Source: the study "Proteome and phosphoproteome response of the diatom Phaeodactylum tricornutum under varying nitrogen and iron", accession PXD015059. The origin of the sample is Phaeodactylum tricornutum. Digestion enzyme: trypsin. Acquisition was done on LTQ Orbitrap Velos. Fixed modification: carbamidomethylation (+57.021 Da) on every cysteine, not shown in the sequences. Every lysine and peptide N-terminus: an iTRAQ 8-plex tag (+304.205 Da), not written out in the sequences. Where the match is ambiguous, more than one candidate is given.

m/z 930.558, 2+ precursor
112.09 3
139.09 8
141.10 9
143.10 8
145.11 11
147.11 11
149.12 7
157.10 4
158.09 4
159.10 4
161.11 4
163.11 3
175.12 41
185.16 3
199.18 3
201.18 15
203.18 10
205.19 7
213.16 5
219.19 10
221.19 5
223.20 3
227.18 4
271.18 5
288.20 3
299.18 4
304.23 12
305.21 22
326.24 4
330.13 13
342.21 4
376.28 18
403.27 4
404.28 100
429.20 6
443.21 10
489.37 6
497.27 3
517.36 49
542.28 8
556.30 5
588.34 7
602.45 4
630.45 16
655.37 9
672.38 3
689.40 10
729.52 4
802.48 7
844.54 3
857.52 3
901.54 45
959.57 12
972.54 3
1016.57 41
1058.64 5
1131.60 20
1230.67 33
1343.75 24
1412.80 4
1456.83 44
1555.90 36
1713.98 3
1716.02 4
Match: VLIVDDVITAGTAIR, secure, 99%
Formula: C76[13C]7H146N21[15N]O25
Matched intensity: 70%
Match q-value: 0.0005
Marked peaks: imm R-NH3 = 112.09; y1-NH3 = 158.09; y1 = 175.12; internal IV-CO = 185.16; internal LI-CO = 199.18; internal IV = 213.16; internal LI = 227.18; y2-NH3 = 271.18; y2 = 288.20; internal LIV = 326.24; internal VDD = 330.13; y3-NH3 = 342.21; a1 = 376.28; b1 = 404.28; internal VDDV = 429.20; internal IVDD = 443.21; a2 = 489.37; b2 = 517.36; y6 = 588.34; a3 = 602.45; b3 = 630.45; y13++ = 672.38; y7 = 689.40; b4 = 729.52; y8 = 802.48; b5 = 844.54; y9 = 901.54; b6 = 959.57; y10 = 1016.57; b7 = 1058.64; y11 = 1131.60; y12 = 1230.67; y13 = 1343.75; y14 = 1456.83